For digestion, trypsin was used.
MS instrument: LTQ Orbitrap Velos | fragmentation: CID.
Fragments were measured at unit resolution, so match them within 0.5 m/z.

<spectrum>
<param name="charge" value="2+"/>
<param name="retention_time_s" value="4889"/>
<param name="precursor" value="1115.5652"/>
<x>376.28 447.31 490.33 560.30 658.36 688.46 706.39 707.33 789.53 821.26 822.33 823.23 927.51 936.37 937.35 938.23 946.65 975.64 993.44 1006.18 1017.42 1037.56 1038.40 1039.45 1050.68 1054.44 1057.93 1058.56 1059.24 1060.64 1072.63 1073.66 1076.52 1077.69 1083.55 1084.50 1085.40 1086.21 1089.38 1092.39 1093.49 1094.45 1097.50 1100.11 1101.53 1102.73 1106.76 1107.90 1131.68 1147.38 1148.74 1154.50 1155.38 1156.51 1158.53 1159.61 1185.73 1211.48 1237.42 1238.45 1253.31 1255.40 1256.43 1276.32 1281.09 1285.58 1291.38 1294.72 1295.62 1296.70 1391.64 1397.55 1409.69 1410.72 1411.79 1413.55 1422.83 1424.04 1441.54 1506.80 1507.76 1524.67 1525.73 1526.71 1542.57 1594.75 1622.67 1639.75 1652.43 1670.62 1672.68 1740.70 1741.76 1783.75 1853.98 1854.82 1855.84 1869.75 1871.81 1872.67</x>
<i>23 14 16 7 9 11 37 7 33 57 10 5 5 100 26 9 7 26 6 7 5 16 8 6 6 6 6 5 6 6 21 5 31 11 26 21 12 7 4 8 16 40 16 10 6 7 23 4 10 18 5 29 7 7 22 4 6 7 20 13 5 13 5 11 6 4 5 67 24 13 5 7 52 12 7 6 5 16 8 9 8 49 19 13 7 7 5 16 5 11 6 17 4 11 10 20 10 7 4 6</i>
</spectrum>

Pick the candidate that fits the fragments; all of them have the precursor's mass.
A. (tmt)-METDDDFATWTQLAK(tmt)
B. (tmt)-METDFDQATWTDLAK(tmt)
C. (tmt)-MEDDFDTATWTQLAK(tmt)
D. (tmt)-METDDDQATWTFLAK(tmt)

Option A.

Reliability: near certain
Fragment assignments: 376.28: y1; 447.31: y2; 490.33: b2; 560.30: y3; 688.46: y4; 706.39: b4; 707.33: b4+i; 789.53: y5; 821.26: b5; 822.33: b5+i; 936.37: b6; 937.35: b6+i; 975.64: y6; 1058.56: y7-H2O; 1076.52: y7; 1077.69: y7+i; 1083.55: b7; 1084.50: b7+i; 1106.76: p-H2O^2; 1154.50: b8; 1155.38: b8+i; 1237.42: b9-H2O; 1238.45: b9-H2O+i; 1255.40: b9; 1256.43: b9+i; 1294.72: y9; 1295.62: y9+i; 1391.64: y10-H2O; 1409.69: y10; 1410.72: y10+i; 1413.55: a10; 1441.54: b10; 1506.80: y11-H2O; 1524.67: y11; 1525.73: y11+i; 1542.57: b11; 1639.75: y12; 1670.62: b12; 1740.70: y13; 1741.76: y13+i; 1783.75: b13; 1854.82: b14; 1855.84: b14+i; 1869.75: y14